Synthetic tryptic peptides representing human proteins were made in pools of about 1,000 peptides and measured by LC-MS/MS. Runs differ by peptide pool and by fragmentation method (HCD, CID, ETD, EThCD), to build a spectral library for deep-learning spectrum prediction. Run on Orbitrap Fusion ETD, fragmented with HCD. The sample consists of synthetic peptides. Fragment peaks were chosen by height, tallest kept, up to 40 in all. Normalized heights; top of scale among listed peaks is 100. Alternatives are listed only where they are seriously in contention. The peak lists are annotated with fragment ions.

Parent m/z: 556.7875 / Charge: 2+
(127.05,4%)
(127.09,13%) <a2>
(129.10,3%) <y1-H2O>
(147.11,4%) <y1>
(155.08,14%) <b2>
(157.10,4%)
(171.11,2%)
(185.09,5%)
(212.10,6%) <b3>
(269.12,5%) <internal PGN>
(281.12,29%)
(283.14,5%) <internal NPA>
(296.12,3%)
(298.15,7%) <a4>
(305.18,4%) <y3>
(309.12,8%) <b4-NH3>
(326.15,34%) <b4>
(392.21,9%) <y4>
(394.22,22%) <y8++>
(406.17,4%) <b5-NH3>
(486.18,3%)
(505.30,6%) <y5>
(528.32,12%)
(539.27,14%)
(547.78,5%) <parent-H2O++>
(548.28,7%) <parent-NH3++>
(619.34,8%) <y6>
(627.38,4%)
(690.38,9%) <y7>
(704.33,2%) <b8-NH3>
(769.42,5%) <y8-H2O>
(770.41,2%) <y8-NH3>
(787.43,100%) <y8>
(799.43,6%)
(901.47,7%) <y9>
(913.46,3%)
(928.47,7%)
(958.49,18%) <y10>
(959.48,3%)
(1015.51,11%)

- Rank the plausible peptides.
  1. GPGNPANLSGTK - 0.99